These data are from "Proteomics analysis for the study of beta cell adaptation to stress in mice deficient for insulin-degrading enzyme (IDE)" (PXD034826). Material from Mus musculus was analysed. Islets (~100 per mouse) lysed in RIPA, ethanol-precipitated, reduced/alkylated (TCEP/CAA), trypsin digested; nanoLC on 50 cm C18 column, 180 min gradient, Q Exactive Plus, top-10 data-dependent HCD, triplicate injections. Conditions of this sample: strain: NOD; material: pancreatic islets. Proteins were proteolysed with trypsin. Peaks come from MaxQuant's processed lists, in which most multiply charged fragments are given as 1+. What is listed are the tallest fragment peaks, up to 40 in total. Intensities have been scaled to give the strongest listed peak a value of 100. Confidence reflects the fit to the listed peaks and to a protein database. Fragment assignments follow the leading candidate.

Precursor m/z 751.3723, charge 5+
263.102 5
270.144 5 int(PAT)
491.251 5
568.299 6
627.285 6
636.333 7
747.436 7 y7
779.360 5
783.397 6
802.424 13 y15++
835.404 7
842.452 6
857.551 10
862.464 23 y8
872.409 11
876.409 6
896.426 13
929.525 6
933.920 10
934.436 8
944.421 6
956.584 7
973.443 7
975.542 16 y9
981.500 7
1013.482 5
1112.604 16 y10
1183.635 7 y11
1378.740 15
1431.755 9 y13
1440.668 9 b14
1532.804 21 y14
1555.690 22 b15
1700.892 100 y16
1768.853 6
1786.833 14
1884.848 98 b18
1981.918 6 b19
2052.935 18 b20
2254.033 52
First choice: GSITSVQAIYVPADDLTDPAPATTFAHLDATTVLSR and a calcium ion in place of two protons (+37.947 Da), position not fixed by the fragments - 40%; else something unlisted - 60%